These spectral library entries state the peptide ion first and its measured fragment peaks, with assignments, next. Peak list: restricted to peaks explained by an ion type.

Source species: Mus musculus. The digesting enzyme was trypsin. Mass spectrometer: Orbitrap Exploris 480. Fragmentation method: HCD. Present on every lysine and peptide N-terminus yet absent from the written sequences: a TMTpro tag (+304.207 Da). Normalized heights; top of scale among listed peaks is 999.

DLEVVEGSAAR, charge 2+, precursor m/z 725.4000
m/z: 1030.557; rel: 999; label: y10
m/z: 461.249; rel: 678; label: y5
m/z: 175.120; rel: 579; label: y1
m/z: 761.440; rel: 456; label: b4
m/z: 662.372; rel: 363; label: b3
m/z: 420.243; rel: 341; label: b1
m/z: 788.430; rel: 257; label: y8
m/z: 860.509; rel: 220; label: b5
m/z: 689.360; rel: 142; label: y7
m/z: 917.472; rel: 131; label: y9
m/z: 158.093; rel: 114; label: y1-NH3
m/z: 989.551; rel: 97; label: b6
m/z: 229.131; rel: 83; label: y2-NH3
m/z: 246.157; rel: 83; label: y2
m/z: 590.292; rel: 78; label: y6
m/z: 533.328; rel: 66; label: b2
m/z: 404.226; rel: 64; label: y4
m/z: 342.204; rel: 60; label: internal-LEV
m/z: 305.215; rel: 51; label: tag ion
m/z: 444.223; rel: 49; label: y5-NH3
m/z: 300.168; rel: 47; label: y3-NH3
m/z: 317.194; rel: 47; label: y3
m/z: 1133.607; rel: 45; label: b8
m/z: 1046.573; rel: 43; label: b7
m/z: 157.109; rel: 42; label: y1-H2O
m/z: 716.394; rel: 40; label: precursor-H2O²⁺
m/z: 733.447; rel: 40; label: a4
Probability correct: 99%